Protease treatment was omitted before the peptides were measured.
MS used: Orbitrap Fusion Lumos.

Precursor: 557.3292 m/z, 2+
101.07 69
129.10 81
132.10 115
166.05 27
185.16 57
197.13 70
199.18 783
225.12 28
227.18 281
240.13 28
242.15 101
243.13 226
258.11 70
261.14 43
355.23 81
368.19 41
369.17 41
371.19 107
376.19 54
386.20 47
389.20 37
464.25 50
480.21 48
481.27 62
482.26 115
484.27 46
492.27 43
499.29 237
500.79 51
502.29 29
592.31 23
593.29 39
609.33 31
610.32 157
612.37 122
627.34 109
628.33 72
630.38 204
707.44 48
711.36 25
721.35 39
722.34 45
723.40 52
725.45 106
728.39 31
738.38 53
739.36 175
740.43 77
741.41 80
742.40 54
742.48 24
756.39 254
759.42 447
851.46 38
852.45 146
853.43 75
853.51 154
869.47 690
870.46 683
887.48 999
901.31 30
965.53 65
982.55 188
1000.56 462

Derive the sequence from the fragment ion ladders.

Neutral mass 1112.644 Da (precursor m/z 557.3292, 2+).

For the y series, read from the C-terminus and start from water plus a proton (19.018):
y1 132.10: +113.08 = L/I
y2 261.14: +129.04 = E
y3 389.20: +128.06 = Q
y4 502.29: +113.09 = L/I
y5 630.38: +128.09 = K
y6 759.42: +129.04 = E
y7 887.48: +128.06 = Q
y8 1000.56: +113.08 = L/I
From the last y ion to the intact peptide (MH+): 113.09 = L/I

Reading from the N-terminal end, the b series starts at a proton (1.007):
b2 227.18: +226.17 = possibly L/I + L/I
b3 355.23: +128.05 = Q
b4 484.27: +129.04 = E
b5 612.37: +128.10 = K
b6 725.45: +113.08 = L/I
b7 853.51: +128.06 = Q
b8 982.55: +129.04 = E
From the last b ion to the whole peptide (MH+ - H2O): 113.09 = L/I

With a calculated mass of 1112.644 Da, ILQEKLQEI is the matched peptide. The ladders do not distinguish L from I.

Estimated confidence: 99%
Peak annotations: 101.07 immonium Q | 132.10 y1 | 199.18 a2 | 227.18 b2 | 242.15 int. LQ | 243.13 y2-H2O | 258.11 int. QE | 261.14 y2 | 355.23 b3 | 368.19 int. QEK-H2O | 371.19 y3-H2O | 386.20 int. QEK | 389.20 y3 | 484.27 b4 | 492.27 y8-NH3++ | 499.29 int. LQEK | 500.79 y8++ | 502.29 y4 | 612.37 b5 | 630.38 y5 | 707.44 b6-H2O | 725.45 b6 | 741.41 y6-H2O | 742.40 y6-NH3 | 759.42 y6 | 853.51 b7 | 869.47 y7-H2O | 870.46 y7-NH3 | 887.48 y7 | 965.53 b8-NH3 | 982.55 b8 | 1000.56 y8